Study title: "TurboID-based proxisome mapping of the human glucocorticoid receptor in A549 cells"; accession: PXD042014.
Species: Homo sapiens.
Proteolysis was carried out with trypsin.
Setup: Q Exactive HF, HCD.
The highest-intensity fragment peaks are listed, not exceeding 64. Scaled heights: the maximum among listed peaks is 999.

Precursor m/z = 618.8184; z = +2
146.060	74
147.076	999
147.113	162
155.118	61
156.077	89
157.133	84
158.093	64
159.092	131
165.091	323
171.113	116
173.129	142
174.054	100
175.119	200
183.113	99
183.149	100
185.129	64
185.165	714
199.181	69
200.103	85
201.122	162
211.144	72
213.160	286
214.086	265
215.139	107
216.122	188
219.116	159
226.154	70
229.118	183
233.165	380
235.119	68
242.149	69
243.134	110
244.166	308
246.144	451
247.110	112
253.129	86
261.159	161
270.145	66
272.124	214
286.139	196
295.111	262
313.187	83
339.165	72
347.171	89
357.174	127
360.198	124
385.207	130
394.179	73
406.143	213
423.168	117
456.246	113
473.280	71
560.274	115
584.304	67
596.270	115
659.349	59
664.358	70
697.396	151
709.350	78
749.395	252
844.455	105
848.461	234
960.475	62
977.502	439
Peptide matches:
  IVGDLAQFM[+15.9949]VQ: very strong, 99%
Chemical formula: C55H89N13O17S
Precursor mass error: +0.2 ppm
Protein: Pyruvate carboxylase, mitochondrial (PC, P11498)
Residues: 913-923
Order not fixed by the main ion series: I1-V2, G3-D4, L5-F8
Fragment ions: y1+ = 147.076, y2+ = 246.144, b2+ = 213.160, b4+ = 385.207, b8+ = 844.455, y2-NH3+ = 229.118, y9-CH4SO+ = 960.475, a2+ = 185.165, int VGD = 272.124, int GDL = 286.139, int LAQ = 313.187, int AQF = 347.171, int GDLA = 357.174, int FM[+15.9949]V = 394.179, int QFM[+15.9949] = 423.168